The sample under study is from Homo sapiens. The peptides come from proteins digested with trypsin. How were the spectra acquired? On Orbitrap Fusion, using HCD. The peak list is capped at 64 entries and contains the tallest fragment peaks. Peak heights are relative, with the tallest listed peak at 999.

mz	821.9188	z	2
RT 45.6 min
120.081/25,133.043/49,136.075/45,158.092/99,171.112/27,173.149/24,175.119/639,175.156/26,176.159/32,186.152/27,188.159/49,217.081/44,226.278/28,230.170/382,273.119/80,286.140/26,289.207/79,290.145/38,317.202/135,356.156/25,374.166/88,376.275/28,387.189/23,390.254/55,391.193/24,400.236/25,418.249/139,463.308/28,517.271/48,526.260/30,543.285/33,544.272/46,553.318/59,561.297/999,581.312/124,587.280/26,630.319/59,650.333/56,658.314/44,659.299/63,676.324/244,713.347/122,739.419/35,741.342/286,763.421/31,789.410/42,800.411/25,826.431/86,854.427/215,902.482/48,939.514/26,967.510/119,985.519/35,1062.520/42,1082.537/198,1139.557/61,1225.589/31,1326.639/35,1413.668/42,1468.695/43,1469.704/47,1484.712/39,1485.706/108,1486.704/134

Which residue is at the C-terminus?
Arginine, R.

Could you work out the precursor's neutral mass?
1641.823 Da, the result of (m/z minus 1.00728) times 2.

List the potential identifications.
[TMT6plex]-STYC[Carbamidomethyl]LLN[Deamidated]GLTDR
Assignment confidence: near certain

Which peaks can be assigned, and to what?
- 133.043: imm. C(cam)
- 136.075: imm. Y
- 158.092: y1-NH3
- 171.112: int(GL)
- 175.119: y1
- 217.081: int(TD)
- 230.170: intact tag
- 273.119: y2-NH3
- 286.140: int(LN[Deamidated]G)
- 289.207: a1
- 290.145: y2
- 317.202: b1
- 374.166: y3-NH3
- 387.189: int(N[Deamidated]GLT)
- 390.254: a2
- 391.193: y3
- 400.236: b2-H2O
- 418.249: b2
- 543.285: y5-H2O
- 544.272: y5-NH3
- 553.318: a3
- 561.297: y5
- 581.312: b3
- 658.314: y6-H2O
- 659.299: y6-NH3
- 676.324: y6
- 713.347: a4
- 741.342: b4
- 789.410: y7
- 826.431: a5
- 854.427: b5
- 939.514: a6
- 967.510: b6
- 1062.520: y9
- 1082.537: b7
- 1139.557: b8
- 1225.589: y10
- 1326.639: y11

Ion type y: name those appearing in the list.
y1, y2, y3, y5, y6, y7, y9, y10 and y11.

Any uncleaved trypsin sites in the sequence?
None were missed.

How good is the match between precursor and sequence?
The deviation from the calculated m/z of 821.9190 is -0.3 ppm.

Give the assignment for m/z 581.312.
At m/z 581.312 the ion is b3, which denotes the first 3 residues (STY), charge 1+.